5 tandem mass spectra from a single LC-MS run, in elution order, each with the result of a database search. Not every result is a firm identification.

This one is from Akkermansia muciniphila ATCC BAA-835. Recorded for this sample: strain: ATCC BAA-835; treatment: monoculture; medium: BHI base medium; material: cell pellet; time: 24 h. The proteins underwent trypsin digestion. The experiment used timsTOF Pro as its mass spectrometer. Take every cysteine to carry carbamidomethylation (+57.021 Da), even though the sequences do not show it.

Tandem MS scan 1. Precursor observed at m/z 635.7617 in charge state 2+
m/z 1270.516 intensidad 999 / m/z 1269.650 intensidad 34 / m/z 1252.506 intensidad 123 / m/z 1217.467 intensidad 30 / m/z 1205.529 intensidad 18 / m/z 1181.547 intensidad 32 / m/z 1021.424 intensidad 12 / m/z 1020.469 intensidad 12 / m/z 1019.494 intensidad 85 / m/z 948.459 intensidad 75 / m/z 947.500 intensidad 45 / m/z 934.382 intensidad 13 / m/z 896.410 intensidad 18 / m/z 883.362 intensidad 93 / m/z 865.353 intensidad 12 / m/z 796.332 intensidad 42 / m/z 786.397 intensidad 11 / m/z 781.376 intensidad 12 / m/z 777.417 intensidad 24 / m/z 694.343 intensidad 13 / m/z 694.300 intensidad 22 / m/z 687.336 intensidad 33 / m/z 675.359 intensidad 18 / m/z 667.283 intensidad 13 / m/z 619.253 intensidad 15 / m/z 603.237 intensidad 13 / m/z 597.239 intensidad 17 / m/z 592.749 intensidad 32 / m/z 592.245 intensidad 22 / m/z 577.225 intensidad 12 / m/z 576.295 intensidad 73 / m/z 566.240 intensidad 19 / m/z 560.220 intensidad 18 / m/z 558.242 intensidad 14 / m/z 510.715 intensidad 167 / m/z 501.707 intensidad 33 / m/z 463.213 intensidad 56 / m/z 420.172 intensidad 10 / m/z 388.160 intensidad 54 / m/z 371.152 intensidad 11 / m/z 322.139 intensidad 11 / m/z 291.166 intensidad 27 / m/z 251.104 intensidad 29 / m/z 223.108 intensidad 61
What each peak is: 1270.516 = prec, 510.715 = y8^2, 883.362 = y7, 223.108 = a2, 388.160 = b3, 796.332 = y6, 501.707 = y8-H2O^2, 592.749 = y9^2 M+1, 251.104 = b2, 592.245 = y9^2, 566.240 = y4, 667.283 = y5, 865.353 = y7-H2O, 420.172 = y3-NH3
Peptide: SYHSETEMMR
P(correct): 0.99
Chemical formula: C51H79N15O19S2; Mass error: -2.3 ppm; Organism: Akkermansia muciniphila; Cleavage: one end was not made by the enzyme

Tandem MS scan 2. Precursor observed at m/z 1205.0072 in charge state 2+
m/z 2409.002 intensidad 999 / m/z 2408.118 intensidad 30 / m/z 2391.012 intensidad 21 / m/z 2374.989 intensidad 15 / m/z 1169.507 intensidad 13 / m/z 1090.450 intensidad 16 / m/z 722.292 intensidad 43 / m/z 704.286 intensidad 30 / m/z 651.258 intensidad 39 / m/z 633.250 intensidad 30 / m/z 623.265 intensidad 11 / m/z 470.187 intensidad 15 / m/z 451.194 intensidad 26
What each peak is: 2409.002 = prec, 722.292 = b7, 651.258 = b6, 633.250 = b6-H2O, 704.286 = b7-H2O, 451.194 = y4, 470.187 = b5-H2O, 1169.507 = y10, 623.265 = a6
Peptide: ETEAGYAN(deam)GSTASPTYEEVCSGK
P(correct): 0.35
Could also be: ETEAGYANGSTASPTYEEVCSGK isolated at M+1 (0.20)
The extra dalton could be deamidation or an isotope peak.

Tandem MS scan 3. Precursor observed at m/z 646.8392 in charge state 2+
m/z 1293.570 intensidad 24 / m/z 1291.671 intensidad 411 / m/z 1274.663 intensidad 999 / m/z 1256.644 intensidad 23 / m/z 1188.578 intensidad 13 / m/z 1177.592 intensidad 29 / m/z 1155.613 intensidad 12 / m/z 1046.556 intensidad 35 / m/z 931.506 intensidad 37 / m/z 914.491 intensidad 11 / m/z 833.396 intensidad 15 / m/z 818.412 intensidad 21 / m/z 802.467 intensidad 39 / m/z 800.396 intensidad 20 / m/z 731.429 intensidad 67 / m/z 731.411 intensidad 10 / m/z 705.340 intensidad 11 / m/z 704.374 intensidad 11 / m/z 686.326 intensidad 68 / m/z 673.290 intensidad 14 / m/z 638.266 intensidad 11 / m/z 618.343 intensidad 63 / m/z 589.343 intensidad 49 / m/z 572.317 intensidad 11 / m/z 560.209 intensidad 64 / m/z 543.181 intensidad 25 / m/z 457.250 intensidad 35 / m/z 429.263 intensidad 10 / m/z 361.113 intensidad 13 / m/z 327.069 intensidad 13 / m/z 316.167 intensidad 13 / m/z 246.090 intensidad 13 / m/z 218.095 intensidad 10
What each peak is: 686.326 = b6-H2O, 589.343 = y5, 931.506 = y8, 457.250 = b4-H2O, 818.412 = y7, 800.396 = y7-H2O, 833.396 = b7-H2O, 1155.613 = y10, 572.317 = y5-NH3, 704.374 = y6
Peptide: HQ(-nh3)LINDFPLGR
P(correct): 0.40

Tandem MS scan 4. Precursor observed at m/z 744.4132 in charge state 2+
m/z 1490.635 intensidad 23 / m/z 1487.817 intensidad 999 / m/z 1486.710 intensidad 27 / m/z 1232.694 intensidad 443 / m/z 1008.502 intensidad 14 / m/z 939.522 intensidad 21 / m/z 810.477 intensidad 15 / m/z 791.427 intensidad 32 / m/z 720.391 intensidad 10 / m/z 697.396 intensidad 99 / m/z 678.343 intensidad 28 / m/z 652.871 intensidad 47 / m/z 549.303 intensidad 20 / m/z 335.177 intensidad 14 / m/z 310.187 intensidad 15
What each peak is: 1487.817 = prec, 1232.694 = y12, 697.396 = y7, 791.427 = b8, 678.343 = b7, 939.522 = y9, 549.303 = b6, 810.477 = y8
Peptide: PSAPPVELPSPAVAR
P(correct): 0.90
Chemical formula: C67H110N18O20; Mass error: -1.7 ppm; Organism: Akkermansia muciniphila

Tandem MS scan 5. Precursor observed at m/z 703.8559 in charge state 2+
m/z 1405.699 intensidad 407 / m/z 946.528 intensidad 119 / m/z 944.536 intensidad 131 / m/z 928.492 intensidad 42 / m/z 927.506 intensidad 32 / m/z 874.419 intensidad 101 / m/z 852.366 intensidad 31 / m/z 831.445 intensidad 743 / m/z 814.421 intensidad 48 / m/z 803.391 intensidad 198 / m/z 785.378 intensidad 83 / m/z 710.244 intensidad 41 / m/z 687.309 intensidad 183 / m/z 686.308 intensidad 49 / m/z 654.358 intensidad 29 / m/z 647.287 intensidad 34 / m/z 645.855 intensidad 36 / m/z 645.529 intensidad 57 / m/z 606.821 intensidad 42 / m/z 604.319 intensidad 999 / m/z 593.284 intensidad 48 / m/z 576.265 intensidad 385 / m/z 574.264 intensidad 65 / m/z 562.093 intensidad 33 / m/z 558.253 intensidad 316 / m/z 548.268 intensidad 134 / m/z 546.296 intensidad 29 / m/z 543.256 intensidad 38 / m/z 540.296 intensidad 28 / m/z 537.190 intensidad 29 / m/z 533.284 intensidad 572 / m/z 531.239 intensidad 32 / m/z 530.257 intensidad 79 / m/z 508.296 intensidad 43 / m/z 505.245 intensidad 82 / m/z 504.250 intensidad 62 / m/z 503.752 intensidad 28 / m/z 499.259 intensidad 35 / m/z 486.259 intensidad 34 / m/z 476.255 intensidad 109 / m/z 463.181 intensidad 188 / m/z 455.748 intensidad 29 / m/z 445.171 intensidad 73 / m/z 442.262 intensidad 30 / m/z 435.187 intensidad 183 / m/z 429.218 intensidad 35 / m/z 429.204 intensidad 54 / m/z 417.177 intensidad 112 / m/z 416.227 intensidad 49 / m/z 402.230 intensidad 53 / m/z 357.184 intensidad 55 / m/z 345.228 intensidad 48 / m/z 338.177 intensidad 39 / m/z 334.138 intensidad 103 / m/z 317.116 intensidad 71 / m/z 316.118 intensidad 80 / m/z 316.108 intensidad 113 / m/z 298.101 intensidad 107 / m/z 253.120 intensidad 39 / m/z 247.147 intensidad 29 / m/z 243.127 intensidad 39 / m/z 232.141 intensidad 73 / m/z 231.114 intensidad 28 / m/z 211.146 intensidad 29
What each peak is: 604.319 = y6, 831.445 = y8, 533.284 = y5, 576.265 = b5, 558.253 = b5-H2O, 803.391 = b7, 463.181 = b4, 435.187 = a4, 687.309 = b6-NH3, 548.268 = a5, 944.536 = y9, 298.101 = b3-H2O, 334.138 = int. ADF, 874.419 = b8, 785.378 = b7-H2O, 316.118 = b3, 232.141 = y2, 445.171 = b4-H2O, 416.227 = y8^2, 686.308 = b6-H2O, 345.228 = y3, 814.421 = y8-NH3, 927.506 = y9-NH3, 546.296 = y10^2
Peptide: EADFLQVAGMLGR
P(correct): 0.99
Chemical formula: C61H99N17O19S; Mass error: -3.6 ppm; Organism: Akkermansia muciniphila